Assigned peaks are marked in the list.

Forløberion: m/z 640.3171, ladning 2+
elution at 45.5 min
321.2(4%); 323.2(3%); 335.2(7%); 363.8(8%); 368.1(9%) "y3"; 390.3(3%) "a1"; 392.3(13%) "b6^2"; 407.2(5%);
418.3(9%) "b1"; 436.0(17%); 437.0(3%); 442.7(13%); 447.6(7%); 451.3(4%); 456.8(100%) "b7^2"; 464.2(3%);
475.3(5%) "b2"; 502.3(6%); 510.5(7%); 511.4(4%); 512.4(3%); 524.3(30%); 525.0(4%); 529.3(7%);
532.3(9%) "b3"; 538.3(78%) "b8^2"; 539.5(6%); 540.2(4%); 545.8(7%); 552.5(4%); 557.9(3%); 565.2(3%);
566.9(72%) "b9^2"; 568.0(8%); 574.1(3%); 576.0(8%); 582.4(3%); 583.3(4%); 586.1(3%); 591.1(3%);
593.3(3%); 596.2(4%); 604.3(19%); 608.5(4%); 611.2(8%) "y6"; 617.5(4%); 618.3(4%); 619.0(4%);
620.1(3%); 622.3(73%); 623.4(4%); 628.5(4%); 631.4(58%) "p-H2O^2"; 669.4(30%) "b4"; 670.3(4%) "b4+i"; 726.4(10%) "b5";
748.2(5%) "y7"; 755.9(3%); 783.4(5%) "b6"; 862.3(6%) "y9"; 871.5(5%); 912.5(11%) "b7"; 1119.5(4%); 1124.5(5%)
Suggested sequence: [+304.2071]-IGGHGGEYGE
Confidence: firm, 99%
Modified residues: a TMTpro tag on the N-terminus
Theoretical neutral mass: 1278.6165 Da
Mass error: +2.4 ppm
Cleavage: one end was not made by the enzyme
Stretches of unproven order: none

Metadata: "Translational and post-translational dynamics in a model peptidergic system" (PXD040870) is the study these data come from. Species sampled: Rattus norvegicus. Sample conditions: strain: Sprague Dawley; material: supraoptic nucleus (neuronal cell bodies); group: treatments mixed within TMT plex: control and 48 h water deprivation; fraction: 13. Digestion enzyme: trypsin. These are CID spectra acquired on Orbitrap Fusion Lumos. Fragment m/z values are accurate only to about 0.5.